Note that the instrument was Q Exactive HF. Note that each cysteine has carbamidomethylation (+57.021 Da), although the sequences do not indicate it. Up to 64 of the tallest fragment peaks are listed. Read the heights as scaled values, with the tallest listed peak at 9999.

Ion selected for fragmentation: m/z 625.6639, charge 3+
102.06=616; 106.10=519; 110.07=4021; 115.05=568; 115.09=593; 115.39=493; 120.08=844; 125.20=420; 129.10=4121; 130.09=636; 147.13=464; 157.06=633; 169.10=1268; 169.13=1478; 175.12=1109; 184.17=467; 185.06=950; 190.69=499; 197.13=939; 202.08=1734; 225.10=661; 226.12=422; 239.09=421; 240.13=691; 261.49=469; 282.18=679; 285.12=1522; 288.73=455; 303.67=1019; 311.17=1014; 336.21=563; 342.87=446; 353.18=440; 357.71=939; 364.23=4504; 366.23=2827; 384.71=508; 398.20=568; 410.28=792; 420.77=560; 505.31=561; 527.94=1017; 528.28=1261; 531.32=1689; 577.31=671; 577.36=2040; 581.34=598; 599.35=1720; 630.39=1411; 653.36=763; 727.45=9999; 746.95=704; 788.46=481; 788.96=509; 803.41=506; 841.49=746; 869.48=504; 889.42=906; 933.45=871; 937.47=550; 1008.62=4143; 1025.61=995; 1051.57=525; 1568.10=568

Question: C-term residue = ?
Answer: K, lysine.

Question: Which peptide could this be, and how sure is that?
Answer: SNT[+79.9663]LNEKPALPVIRDK
Reliability: 99%

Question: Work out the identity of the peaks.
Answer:
102.06 → immonium E
129.10 → y1-H2O
130.09 → y1-NH3
185.06 → b2-NH3
202.08 → b2
282.18 → int PAL
285.12 → b3-H3PO4
364.23 → y6++
398.20 → b4-H3PO4
410.28 → int KPAL
420.77 → y7++
531.32 → y4
581.34 → int PVIRD
630.39 → y5
727.45 → y6
746.95 → y13++
788.46 → y14-H3PO4++
788.96 → y14-H3PO4++ 13C
937.47 → b9-H3PO4
1008.62 → y9

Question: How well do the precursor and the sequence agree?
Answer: theoretical_mz=625.6627; error=+1.9 ppm.

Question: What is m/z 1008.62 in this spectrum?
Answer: m/z 1008.62, ion y9, the last 9 residues (PALPVIRDK), charge 1+.